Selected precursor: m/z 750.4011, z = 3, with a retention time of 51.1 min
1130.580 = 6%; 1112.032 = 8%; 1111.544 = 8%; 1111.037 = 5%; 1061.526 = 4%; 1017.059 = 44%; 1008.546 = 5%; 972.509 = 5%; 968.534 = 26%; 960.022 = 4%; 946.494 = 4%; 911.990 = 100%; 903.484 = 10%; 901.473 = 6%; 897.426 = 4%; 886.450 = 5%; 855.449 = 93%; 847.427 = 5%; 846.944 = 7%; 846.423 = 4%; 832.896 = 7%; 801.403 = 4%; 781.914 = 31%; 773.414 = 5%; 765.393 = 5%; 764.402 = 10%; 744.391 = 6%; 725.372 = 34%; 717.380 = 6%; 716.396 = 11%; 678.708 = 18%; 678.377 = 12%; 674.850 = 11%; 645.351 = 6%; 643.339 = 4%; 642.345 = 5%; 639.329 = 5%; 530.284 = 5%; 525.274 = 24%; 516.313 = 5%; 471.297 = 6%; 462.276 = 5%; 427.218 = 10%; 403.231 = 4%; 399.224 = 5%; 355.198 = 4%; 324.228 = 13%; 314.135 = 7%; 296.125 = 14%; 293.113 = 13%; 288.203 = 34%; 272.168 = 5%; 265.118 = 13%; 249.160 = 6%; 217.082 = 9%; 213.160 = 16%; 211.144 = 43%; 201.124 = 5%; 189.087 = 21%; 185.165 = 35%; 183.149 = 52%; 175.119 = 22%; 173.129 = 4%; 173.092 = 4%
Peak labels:
  173.09 int(TA)
  175.12 y1
  183.15 int(PI-CO)
  189.09 a2
  211.14 int(PI)
  217.08 b2
  296.13 b3-H2O
  314.14 b3
  324.23 int(PII)
  399.22 a4
  427.22 b4
  471.30 int(PIIF)
  525.27 y8++
  530.28 y4
  639.33 y10++
  674.85 y11++
  678.38 y17+++
  678.71 y17+++ M+1
  725.37 y12++
  744.39 parent-H2O+++
  764.40 y6
  781.91 y13++
  855.45 y14++
  903.48 y15-NH3++
  911.99 y15++
  960.02 y16-NH3++
  968.53 y16++
  1008.55 y17-NH3++
  1017.06 y17++
Candidate: DTPIIFLTAIDREPHHAFR (confidence 99%)
Modifications: none
Elemental formula: C103H157N29O28
Monoisotopic mass: 2248.1753 Da
Explained intensity: 70%
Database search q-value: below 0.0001
Source protein: Two-component regulator (FRAAL6413, Q0RBZ4)
Species: Frankia alni
Observed mass: 2248.181 Da

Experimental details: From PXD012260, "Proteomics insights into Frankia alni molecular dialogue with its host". Origin (species): Frankia alni ACN14a. Digestion: trypsin. The instrument used was Q Exactive.